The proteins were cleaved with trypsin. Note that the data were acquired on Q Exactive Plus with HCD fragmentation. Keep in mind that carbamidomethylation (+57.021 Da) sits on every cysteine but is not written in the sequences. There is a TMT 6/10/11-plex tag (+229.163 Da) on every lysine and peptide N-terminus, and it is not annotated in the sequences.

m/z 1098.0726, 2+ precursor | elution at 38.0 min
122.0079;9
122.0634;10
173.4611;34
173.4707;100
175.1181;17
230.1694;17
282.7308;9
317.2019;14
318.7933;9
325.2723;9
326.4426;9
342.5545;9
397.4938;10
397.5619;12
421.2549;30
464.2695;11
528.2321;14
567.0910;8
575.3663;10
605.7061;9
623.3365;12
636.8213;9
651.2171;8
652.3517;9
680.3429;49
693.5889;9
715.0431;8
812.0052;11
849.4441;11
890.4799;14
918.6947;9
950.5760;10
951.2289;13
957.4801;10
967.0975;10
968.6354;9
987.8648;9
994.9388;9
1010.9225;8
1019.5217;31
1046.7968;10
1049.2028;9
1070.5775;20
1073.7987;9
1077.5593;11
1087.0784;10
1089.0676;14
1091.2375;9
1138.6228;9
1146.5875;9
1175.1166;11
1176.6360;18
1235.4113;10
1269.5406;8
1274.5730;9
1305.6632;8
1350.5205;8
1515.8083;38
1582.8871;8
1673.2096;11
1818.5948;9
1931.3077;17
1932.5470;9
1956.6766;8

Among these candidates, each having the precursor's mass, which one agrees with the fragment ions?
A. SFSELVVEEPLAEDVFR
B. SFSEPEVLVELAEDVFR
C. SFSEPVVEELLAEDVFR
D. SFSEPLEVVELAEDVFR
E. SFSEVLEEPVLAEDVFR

SFSEPLEVVELAEDVFR, option D. Per candidate, the matched b and y ions number 7 for A, 8 for B, 7 for C, 11 for D and 7 for E.

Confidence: 99%
Peak labels: 175.1181 y1 | 421.2549 y3 | 849.4441 y7 | 1077.5593 y9 | 1305.6632 y11 | 1515.8083 y13 | 317.2019 b1 | 464.2695 b2 | 680.3429 b4 | 890.4799 b6 | 1019.5217 b7 | 652.3517 a4 | 1089.0676 p-H2O++ | 230.1694 cleaved tag